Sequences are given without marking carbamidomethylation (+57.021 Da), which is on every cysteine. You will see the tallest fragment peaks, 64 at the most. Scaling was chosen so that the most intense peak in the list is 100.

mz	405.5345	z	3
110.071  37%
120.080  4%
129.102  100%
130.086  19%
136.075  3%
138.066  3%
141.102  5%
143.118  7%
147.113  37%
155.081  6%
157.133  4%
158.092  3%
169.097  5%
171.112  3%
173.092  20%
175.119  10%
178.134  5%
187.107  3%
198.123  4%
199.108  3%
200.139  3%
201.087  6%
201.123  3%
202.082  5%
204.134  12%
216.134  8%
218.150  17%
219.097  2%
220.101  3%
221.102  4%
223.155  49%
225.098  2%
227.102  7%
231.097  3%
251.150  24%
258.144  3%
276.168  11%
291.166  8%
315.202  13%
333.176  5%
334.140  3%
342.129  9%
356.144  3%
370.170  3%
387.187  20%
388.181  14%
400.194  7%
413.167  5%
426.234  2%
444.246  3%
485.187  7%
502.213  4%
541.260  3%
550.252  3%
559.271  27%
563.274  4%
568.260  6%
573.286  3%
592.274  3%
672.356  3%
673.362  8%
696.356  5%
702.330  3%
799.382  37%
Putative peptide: AESKPEEEPAK (prob. 0.99)
Mods: none; Elemental formula: C51H83N13O21; Theoretical neutral mass: 1213.5826 Da; Protein match: Sodium/potassium/calcium exchanger 1 (SLC24A1, Q28139); Precursor neutral mass: 1213.582 Da
Fragment matches:
110.071  37% [unassigned]
120.080  4% [unassigned]
129.102  100% [y1-18]
130.086  19% [y1-17]
136.075  3% [unassigned]
138.066  3% [unassigned]
141.102  5% [unassigned]
143.118  7% [unassigned]
147.113  37% [y1]
155.081  6% [unassigned]
157.133  4% [unassigned]
158.092  3% [unassigned]
169.097  5% [unassigned]
171.112  3% [unassigned]
173.092  20% [a2]
175.119  10% [unassigned]
178.134  5% [unassigned]
187.107  3% [unassigned]
198.123  4% [unassigned]
199.108  3% [unassigned]
200.139  3% [y2-18]
201.087  6% [b2]
201.123  3% [y2-17]
202.082  5% [unassigned]
204.134  12% [unassigned]
216.134  8% [unassigned]
218.150  17% [y2]
219.097  2% [unassigned]
220.101  3% [unassigned]
221.102  4% [unassigned]
223.155  49% [unassigned]
225.098  2% [unassigned]
227.102  7% [unassigned]
231.097  3% [unassigned]
251.150  24% [unassigned]
258.144  3% [unassigned]
276.168  11% [unassigned]
291.166  8% [unassigned]
315.202  13% [y3]
333.176  5% [unassigned]
334.140  3% [unassigned]
342.129  9% [unassigned]
356.144  3% [int PEE]
370.170  3% [unassigned]
387.187  20% [unassigned]
388.181  14% [unassigned]
400.194  7% [y7^2]
413.167  5% [unassigned]
426.234  2% [y4-18]
444.246  3% [y4]
485.187  7% [int PEEE]
502.213  4% [unassigned]
541.260  3% [unassigned]
550.252  3% [unassigned]
559.271  27% [unassigned]
563.274  4% [y10-18^2]
568.260  6% [unassigned]
573.286  3% [y5]
592.274  3% [unassigned]
672.356  3% [unassigned]
673.362  8% [unassigned]
696.356  5% [unassigned]
702.330  3% [y6]
799.382  37% [y7]

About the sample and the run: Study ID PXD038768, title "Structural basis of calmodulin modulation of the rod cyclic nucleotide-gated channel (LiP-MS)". The sample is from Bos taurus. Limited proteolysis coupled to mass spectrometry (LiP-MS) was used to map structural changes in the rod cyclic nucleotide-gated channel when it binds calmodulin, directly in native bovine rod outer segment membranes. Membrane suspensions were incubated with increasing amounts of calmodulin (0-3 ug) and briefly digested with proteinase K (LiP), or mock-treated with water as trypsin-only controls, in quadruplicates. Sample conditions: material: rod outer segment membranes. Protein cleavage by trypsin. Spectra were acquired by HCD fragmentation; the instrument was Orbitrap Exploris 480.